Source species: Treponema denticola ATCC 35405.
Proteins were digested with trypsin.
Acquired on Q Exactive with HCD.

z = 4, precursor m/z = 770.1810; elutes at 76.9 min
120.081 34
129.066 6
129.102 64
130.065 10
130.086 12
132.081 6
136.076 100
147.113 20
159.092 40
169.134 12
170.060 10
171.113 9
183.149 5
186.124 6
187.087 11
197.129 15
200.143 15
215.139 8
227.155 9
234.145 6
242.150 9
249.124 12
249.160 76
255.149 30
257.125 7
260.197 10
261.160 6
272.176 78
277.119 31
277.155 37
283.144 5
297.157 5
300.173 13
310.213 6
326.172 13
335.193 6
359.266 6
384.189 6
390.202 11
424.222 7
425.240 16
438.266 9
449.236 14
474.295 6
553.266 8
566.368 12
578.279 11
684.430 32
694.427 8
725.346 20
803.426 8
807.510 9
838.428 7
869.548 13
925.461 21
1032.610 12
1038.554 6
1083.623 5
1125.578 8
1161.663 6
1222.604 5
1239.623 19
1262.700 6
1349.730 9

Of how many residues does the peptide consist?
The peptide is 29 residues long.

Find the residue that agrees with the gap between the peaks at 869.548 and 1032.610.
The residue matching the gap of 163.062 is tyrosine (Y), residue mass 163.063.

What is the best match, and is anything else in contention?
YLFEIGAKPVLGAIGAQSTEYGKPIDVIK [very high]

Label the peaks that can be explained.
147.113 = y1, 260.197 = y2, 359.266 = y3, 474.295 = y4, 684.430 = y6, 869.548 = y8, 1032.610 = y9, 1161.663 = y10, 1262.700 = y11, 1349.730 = y12, 803.426 = y15 2+, 277.155 = b2, 424.222 = b3, 553.266 = b4, 129.102 = y1-H2O, 130.086 = y1-NH3, 249.160 = a2, 242.150 = internal IGA, 257.125 = internal GAQ, 310.213 = internal PVL, 326.172 = internal PID, 390.202 = internal LFE, 425.240 = internal PIDV, 120.081 = F immonium, 136.076 = Y immonium

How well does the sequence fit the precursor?
From the calculated m/z, 770.1785, an error of +3.3 ppm follows.

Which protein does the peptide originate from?
Ferritin (TDE_0449, Q73QJ4), residues 59 to 87.

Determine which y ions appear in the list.
y1, y2, y3, y4, y6, y8, y9, y10, y11, y12 and y15.

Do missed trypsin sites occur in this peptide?
Missed cleavages: none.